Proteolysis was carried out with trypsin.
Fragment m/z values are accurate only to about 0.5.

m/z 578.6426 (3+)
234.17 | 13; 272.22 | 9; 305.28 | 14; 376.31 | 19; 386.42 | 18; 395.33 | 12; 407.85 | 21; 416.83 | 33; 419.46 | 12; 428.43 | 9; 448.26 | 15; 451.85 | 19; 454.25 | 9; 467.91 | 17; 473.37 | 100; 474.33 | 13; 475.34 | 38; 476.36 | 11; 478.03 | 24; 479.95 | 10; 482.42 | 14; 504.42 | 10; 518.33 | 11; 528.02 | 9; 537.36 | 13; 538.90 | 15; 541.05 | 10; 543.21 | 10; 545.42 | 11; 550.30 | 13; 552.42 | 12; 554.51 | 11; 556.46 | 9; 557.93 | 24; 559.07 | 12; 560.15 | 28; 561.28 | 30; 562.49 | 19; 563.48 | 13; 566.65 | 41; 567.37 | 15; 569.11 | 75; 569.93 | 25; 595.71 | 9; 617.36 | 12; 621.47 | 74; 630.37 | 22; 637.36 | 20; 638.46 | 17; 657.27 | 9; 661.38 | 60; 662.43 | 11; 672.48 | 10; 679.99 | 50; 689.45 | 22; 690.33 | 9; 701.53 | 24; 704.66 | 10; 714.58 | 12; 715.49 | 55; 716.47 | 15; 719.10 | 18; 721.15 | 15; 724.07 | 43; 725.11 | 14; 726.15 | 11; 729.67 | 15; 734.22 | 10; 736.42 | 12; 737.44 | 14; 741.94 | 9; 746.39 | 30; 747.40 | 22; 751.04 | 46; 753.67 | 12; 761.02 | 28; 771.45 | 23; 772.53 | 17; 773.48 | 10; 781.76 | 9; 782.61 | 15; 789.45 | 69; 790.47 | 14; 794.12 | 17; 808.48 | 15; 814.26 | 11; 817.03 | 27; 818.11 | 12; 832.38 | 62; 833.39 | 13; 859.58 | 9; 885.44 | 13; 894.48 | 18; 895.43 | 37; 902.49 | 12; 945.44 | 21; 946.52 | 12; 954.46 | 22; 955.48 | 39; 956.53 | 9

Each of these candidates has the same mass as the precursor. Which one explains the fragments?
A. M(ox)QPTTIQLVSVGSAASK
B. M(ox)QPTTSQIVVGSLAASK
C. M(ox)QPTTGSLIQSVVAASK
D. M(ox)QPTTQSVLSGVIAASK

M(ox)QPTTGSLIQSVVAASK, listed as C. Count of matched b and y ions: 7 for A, 9 for B, 16 for C and 8 for D.

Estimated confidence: 99%
Assigned peaks:
234.17 → y2+
305.28 → y3+
376.31 → y4+
395.33 → y8++
416.83 → b8++
451.85 → y9++
473.37 → b9++
475.34 → y5+
476.36 → y5+ iso1
537.36 → b10++
621.47 → b12-H2O++
630.37 → b12++
661.38 → y7+
662.43 → y7+ iso1
679.99 → b13++
715.49 → b14++
751.04 → b15++
789.45 → y8+
790.47 → y8+ iso1
794.12 → y16++
832.38 → b8+
833.39 → b8+ iso1
902.49 → y9+
945.44 → b9+
946.52 → b9+ iso1